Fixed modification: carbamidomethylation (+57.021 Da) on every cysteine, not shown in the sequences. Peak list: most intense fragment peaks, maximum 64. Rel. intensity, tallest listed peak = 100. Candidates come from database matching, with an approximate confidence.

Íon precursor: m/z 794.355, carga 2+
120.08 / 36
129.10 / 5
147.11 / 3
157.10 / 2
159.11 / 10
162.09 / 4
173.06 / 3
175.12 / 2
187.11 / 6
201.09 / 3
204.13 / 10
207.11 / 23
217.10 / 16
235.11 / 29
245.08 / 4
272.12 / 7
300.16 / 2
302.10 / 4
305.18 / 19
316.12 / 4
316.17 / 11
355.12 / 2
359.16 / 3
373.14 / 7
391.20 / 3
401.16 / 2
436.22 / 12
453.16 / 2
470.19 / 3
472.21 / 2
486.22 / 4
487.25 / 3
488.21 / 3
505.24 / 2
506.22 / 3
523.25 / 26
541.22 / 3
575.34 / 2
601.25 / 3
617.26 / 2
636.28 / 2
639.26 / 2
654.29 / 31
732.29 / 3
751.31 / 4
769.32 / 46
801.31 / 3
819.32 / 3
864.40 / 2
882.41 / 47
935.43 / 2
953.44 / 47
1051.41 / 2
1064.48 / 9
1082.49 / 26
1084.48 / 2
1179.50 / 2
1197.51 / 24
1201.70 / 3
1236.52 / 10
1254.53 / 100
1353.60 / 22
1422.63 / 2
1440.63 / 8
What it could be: {"FSVGDEALDMSMTGK": "almost certain, 99%"}
Chemical formula: C66H106N16O25S2; Calculated mass: 1586.6956 Da; Bond coverage: 14 of 14
Labelled peaks:
120.08	imm(F)
129.10	y1-H2O
147.11	y1
157.10	internal VG
173.06	internal GD
187.11	y2-NH3
201.09	internal EA
204.13	y2
207.11	a2
217.10	b2-H2O
235.11	b2
245.08	internal DE
272.12	internal VGD
300.16	internal ALD
302.10	internal GDE
305.18	y3
316.12	internal DEA
316.17	b3-H2O
359.16	internal SVGD
373.14	internal GDEA
391.20	b4
401.16	internal VGDE
436.22	y4
488.21	b5-H2O
505.24	y5-H2O
506.22	b5
523.25	y5
617.26	b6-H2O
636.28	y6-H2O
654.29	y6
751.31	y7-H2O
769.32	y7
864.40	y8-H2O
882.41	y8
935.43	y9-H2O
953.44	y9
1064.48	y10-H2O
1082.49	y10
1179.50	y11-H2O
1197.51	y11
1236.52	y12-H2O
1254.53	y12
1353.60	y13
1422.63	y14-H2O
1440.63	y14

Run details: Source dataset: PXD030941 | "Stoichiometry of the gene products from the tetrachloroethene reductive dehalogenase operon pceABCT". Peptides were generated by digestion with trypsin. Data acquired on Orbitrap Exploris 480.